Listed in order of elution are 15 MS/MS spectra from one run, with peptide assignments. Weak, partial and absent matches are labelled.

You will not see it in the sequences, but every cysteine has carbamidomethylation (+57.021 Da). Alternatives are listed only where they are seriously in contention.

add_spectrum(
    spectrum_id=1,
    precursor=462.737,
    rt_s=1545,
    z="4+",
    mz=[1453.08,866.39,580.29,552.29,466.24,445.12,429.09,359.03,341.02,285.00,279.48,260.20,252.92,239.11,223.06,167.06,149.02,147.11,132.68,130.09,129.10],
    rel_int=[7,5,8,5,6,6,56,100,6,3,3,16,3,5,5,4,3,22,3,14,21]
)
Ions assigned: none made
Putative peptide: unassigned

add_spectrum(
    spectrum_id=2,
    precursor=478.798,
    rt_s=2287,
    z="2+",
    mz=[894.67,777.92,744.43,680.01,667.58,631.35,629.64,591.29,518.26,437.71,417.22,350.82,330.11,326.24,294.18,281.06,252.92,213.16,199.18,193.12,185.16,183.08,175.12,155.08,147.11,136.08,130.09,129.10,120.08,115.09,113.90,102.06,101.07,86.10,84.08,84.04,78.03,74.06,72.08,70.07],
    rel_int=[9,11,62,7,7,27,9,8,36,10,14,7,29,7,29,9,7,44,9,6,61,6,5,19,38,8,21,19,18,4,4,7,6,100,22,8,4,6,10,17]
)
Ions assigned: 175.12 (y1+), 417.22 (y4+), 518.26 (y5+), 631.35 (y6+), 744.43 (y7+), 213.16 (b2+), 326.24 (b3+), 185.16 (a2+), 72.08 (immonium V), 74.06 (immonium T), 86.10 (immonium L/I)
Putative peptide: IVLITGANR [strong, 90%]
Calculated monoisotopic mass: 955.5815 Da
Cleavages seen: 5 of 8
Source protein: Uncharacterized protein (GSPATT00031502001, A0BRV4)
Order not shown by the fragments: I1-V2, G6-N8

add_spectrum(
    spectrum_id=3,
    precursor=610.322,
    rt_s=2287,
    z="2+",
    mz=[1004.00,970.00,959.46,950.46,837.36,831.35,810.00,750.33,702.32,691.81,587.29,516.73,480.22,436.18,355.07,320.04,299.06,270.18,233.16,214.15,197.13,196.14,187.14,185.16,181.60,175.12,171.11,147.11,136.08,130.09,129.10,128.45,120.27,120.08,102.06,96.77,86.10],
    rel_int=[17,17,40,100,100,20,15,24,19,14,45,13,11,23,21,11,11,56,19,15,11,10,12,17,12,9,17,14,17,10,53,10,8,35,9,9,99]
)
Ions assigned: 147.11 (y1+), 436.18 (y3+), 750.33 (y6+), 837.36 (y7+), 950.46 (y8+), 171.11 (b2+), 270.18 (b3+), 129.10 (y1-H2O+), 130.09 (y1-NH3+), 86.10 (immonium L/I), 102.06 (immonium E)
Putative peptide: IGVLSTNVCEK [strong, 95%]
Calculated monoisotopic mass: 1218.6278 Da
Cleavages seen: 6 of 10
Order not shown by the fragments: I1-G2, T6-V8, C9-E10

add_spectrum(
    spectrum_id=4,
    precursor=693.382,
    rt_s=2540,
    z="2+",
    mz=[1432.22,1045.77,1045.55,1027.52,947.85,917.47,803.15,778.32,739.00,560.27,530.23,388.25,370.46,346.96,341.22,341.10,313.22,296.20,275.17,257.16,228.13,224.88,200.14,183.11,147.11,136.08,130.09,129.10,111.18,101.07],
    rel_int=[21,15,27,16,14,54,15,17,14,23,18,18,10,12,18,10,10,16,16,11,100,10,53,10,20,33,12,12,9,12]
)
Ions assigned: 147.11 (y1+), 275.17 (y2+), 388.25 (y3+), 917.47 (y7+), 1045.55 (y8+), 228.13 (b2+), 341.22 (b3+), 129.10 (y1-H2O+), 130.09 (y1-NH3+), 257.16 (y2-H2O+), 200.14 (a2+), 313.22 (a3+), 530.23 (int(IQCQ)), 101.07 (immonium Q)
Putative peptide: LNIQCQQLIQK [strong, 95%]
Calculated monoisotopic mass: 1384.7497 Da
Cleavages seen: 6 of 10
Source protein: GOLD domain-containing protein (GSPATT00032076001, A0BTH7)
Order not shown by the fragments: L1-N2, C5-L8

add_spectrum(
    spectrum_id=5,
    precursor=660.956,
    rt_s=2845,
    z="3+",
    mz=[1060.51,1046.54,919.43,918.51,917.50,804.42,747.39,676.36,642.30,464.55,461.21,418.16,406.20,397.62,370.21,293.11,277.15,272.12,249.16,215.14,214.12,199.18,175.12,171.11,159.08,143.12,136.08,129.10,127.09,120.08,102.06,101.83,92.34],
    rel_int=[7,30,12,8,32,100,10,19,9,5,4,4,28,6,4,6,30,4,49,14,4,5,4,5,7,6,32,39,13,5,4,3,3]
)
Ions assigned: none made
Putative peptide: not identified

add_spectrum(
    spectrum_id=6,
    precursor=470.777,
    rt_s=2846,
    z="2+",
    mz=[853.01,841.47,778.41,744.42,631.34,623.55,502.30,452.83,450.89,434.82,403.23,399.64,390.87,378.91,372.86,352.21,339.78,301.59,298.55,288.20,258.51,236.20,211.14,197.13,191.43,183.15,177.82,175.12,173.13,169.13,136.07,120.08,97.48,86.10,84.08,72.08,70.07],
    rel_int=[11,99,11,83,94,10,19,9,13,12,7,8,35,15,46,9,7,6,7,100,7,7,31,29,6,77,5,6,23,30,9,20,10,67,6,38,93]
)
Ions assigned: 175.12 (y1+), 288.20 (y2+), 403.23 (y3+), 502.30 (y4+), 744.42 (y6+), 841.47 (y7+), 197.13 (b2+), 169.13 (a2+), 70.07 (immonium P), 72.08 (immonium V), 86.10 (immonium L/I)
Putative peptide: VPELVDLR [weak, 50%]; else VEPLVDLR [very weak, 20%]
The peaks leave doubt about the order of one residue pair.

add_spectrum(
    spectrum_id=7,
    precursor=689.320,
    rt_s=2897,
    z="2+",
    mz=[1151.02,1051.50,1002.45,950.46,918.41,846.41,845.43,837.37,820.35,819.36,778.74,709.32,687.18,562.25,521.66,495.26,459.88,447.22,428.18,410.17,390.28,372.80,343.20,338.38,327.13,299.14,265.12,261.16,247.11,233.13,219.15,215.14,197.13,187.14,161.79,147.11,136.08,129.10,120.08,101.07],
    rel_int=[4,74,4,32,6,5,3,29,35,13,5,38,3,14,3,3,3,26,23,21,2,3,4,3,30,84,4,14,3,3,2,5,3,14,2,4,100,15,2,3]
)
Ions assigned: 147.11 (y1+), 261.16 (y2+), 447.22 (y4+), 562.25 (y5+), 709.32 (y6+), 837.37 (y7+), 950.46 (y8+), 1051.50 (y9+), 327.13 (b2+), 428.18 (b3+), 129.10 (y1-H2O+), 819.36 (y7-H2O+), 820.35 (y7-NH3+), 410.17 (b3-H2O+), 299.14 (a2+), 187.14 (int(TI-CO)), 197.13 (int(TI-H2O)), 215.14 (int(TI)), 247.11 (int(YT-H2O)), 265.12 (int(YT)), 343.20 (int(TIQ)), 101.07 (immonium Q), 120.08 (immonium F), 136.08 (immonium Y)
Putative peptide: YYTIQFDGENK [moderate, 65%]; else YYTIQFDNDAK [very weak, 35%]
Another sequence also explains some of the peaks.

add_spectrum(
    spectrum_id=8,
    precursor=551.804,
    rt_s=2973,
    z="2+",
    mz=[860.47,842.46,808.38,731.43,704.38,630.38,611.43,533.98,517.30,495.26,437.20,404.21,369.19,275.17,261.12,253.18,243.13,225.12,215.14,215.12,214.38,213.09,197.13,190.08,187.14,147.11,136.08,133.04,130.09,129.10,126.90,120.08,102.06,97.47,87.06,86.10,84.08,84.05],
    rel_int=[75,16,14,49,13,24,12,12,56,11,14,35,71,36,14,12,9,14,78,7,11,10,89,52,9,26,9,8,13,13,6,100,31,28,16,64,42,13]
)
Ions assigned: 147.11 (y1+), 275.17 (y3+), 404.21 (y4+), 517.30 (y5+), 630.38 (y6+), 731.43 (y7+), 860.47 (y8+), 243.13 (b2+), 129.10 (y1-H2O+), 130.09 (y1-NH3+), 842.46 (y8-H2O+), 225.12 (b2-H2O+), 102.06 (a1+), 215.14 (a2+), 84.05 (immonium E-H2O), 84.08 (immonium K-NH3), 86.10 (immonium L/I)
Putative peptide: EIETLLEGAK [very strong, 99%]
Calculated monoisotopic mass: 1101.5918 Da
Cleavages seen: 7 of 9
Order not shown by the fragments: E1-I2, G8-A9

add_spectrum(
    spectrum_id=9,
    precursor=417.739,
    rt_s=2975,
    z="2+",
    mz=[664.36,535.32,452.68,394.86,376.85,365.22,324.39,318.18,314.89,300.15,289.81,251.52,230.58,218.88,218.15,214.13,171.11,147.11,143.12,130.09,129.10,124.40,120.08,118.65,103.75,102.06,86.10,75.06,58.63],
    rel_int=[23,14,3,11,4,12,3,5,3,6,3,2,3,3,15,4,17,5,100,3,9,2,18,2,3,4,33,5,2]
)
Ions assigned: 147.11 (y1+), 218.15 (y2+), 365.22 (y3+), 535.32 (y5+), 664.36 (y6+), 171.11 (b2+), 300.15 (b3+), 129.10 (y1-H2O+), 130.09 (y1-NH3+), 143.12 (a2+), 318.18 (int(GLF)), 86.10 (immonium L/I), 102.06 (immonium E), 120.08 (immonium F)
Putative peptide: GIEGLFAK [moderate, 80%]

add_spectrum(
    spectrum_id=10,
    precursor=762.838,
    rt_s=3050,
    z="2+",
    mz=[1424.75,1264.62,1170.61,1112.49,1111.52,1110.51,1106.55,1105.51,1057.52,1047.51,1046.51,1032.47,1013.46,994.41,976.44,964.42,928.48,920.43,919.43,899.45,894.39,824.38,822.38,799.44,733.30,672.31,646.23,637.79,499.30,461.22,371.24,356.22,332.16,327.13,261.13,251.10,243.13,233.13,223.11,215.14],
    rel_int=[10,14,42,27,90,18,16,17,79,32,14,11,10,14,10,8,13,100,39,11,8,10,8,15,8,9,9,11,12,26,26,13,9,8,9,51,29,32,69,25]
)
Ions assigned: none made
Putative peptide: not identified

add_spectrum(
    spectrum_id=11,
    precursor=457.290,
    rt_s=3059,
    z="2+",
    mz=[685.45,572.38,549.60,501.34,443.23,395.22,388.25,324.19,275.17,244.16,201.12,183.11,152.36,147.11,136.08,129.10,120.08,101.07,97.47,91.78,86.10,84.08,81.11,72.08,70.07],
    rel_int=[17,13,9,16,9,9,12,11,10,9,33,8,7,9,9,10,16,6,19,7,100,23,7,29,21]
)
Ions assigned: 147.11 (y1+), 275.17 (y2+), 388.25 (y3+), 501.34 (y4+), 572.38 (y5+), 685.45 (y6+), 129.10 (y1-H2O+), 324.19 (b3-H2O+), 395.22 (b4-H2O+), 201.12 (a2+), 72.08 (immonium V), 84.08 (immonium K-NH3), 86.10 (immonium L/I), 101.07 (immonium Q)
Putative peptide: EVLALLQK [very strong, 98%]
Calculated monoisotopic mass: 912.5644 Da
Cleavages seen: 6 of 7
Source protein: Proteasome alpha-type subunits domain-containing protein (GSPATT00024221001, A0E876)
Order not shown by the fragments: E1-V2

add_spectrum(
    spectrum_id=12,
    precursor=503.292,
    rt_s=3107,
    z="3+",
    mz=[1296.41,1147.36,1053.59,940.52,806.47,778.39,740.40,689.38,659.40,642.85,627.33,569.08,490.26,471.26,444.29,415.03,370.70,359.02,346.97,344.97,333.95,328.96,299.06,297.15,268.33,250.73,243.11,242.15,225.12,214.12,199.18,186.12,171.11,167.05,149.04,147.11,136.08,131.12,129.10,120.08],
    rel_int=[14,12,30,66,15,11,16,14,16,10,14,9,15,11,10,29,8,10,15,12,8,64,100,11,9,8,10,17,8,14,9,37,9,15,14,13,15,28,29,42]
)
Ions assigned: 147.11 (y1+), 490.26 (y4+), 627.33 (y5+), 740.40 (y6+), 370.70 (y6++), 940.52 (y8+), 1053.59 (y9+), 242.15 (b2+), 129.10 (y1-H2O+), 689.38 (y12-NH3++), 225.12 (b2-NH3+)
Putative peptide: IQNVLSLLHQQSK [strong, 95%]
Calculated monoisotopic mass: 1506.8518 Da
Cleavages seen: 7 of 12
Order not shown by the fragments: I1-Q2, N3-V4, S6-L7, Q10-S12

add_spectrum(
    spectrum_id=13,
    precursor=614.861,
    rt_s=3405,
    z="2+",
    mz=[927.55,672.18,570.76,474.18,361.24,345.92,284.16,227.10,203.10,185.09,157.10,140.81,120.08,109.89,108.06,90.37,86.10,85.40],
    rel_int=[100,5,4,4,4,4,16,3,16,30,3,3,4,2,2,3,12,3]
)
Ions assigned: 361.24 (y3+), 927.55 (y8+), 203.10 (b2+), 185.09 (b2-H2O+), 284.16 (b3-H2O+), 227.10 (int(PE)), 86.10 (immonium L/I)
Putative peptide: TTVPENLITLK [moderate, 75%]

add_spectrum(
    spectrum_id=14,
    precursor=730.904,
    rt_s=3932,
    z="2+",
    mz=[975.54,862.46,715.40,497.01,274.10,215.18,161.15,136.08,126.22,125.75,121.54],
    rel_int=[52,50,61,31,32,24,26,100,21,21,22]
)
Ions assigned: 715.40 (y7+), 862.46 (y8+), 975.54 (y9+), 274.10 (b3+)
Putative peptide: SDAVILFPSTVSPK [strong, 90%]
Calculated monoisotopic mass: 1459.7922 Da
Cleavages seen: 4 of 13
Source protein: Rieske domain-containing protein (GSPATT00008811001, A0CNK2)
Order not shown by the fragments: S1-A3, V4-I5, P8-K14

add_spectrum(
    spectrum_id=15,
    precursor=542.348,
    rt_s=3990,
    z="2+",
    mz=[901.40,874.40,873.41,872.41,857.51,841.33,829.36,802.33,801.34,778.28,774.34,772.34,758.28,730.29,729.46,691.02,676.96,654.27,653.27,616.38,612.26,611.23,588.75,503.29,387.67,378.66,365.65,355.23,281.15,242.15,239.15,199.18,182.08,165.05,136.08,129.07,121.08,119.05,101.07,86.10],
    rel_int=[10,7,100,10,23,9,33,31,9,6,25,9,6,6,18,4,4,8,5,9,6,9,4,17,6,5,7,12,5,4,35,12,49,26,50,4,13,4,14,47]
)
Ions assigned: 503.29 (y4+), 616.38 (y5+), 729.46 (y6+), 857.51 (y7+), 355.23 (b3+), 199.18 (a2+), 86.10 (immonium L/I), 101.07 (immonium Q)
Putative peptide: ILQLLSQLR [moderate, 80%]

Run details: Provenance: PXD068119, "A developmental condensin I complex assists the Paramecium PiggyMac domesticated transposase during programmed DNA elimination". The sample derives from Paramecium tetraurelia. The proteins had been digested by trypsin. Spectra from timsTOF Pro 2.